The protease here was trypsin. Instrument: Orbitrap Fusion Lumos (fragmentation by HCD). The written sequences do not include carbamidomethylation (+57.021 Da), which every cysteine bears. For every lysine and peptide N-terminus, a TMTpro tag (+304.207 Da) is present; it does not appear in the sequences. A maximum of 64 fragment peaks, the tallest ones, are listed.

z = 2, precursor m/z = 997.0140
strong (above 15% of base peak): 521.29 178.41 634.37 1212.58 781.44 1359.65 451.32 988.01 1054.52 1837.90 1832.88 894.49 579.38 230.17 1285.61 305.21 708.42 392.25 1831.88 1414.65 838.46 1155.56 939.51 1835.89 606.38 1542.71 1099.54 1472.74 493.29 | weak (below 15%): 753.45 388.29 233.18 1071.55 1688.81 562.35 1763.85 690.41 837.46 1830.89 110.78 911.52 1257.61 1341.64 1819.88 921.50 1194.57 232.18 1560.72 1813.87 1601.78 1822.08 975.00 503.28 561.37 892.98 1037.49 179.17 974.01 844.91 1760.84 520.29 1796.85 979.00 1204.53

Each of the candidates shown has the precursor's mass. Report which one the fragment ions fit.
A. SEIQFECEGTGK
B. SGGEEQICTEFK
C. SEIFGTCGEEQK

C, sequence SEIFGTCGEEQK. The number of matched b and y ions is 8 for A, 4 for B and 21 for C.

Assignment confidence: 0.99
Matched peaks: 305.21 is tag ion, 392.25 is b1, 451.32 is y1, 493.29 is a2, 503.28 is b2-H2O, 521.29 is b2, 561.37 is y2-H2O, 562.35 is y2-NH3, 579.38 is y2, 606.38 is a3, 634.37 is b3, 690.41 is y3-H2O, 708.42 is y3, 753.45 is a4, 781.44 is b4, 837.46 is y4, 838.46 is b5, 894.49 is y5, 911.52 is a6, 921.50 is b6-H2O, 939.51 is b6, 988.01 is parent-H2O(2+), 1037.49 is y6-NH3, 1054.52 is y6, 1071.55 is a7, 1099.54 is b7, 1155.56 is y7, 1194.57 is y8-H2O, 1212.58 is y8, 1257.61 is a9, 1285.61 is b9, 1341.64 is y9-H2O, 1359.65 is y9, 1414.65 is b10, 1472.74 is y10, 1542.71 is b11, 1601.78 is y11